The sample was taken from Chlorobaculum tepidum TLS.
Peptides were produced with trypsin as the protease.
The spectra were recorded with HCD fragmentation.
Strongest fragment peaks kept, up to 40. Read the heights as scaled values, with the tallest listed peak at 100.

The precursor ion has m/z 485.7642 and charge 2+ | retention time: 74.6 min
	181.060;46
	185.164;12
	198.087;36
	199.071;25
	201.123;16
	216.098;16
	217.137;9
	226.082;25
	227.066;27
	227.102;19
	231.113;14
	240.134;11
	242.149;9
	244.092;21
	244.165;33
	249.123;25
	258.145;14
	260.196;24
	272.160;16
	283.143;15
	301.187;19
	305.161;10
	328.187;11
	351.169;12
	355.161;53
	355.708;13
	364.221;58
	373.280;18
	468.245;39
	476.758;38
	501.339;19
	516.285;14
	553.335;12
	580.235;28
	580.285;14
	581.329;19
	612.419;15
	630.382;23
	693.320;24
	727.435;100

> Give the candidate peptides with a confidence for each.
QDPEQLLK (confidence 99%)

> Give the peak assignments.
{"260.196": "y2", "373.280": "y3", "501.339": "y4", "630.382": "y5", "727.435": "y6", "364.221": "y6++", "244.092": "b2", "355.708": "y6-NH3++", "226.082": "b2-H2O", "227.066": "b2-NH3", "580.235": "b5-H2O", "693.320": "b6-H2O", "216.098": "a2", "476.758": "precursor-H2O++", "227.102": "internal PE", "242.149": "internal QL", "355.161": "internal PEQ", "468.245": "internal PEQL", "581.329": "internal PEQLL"}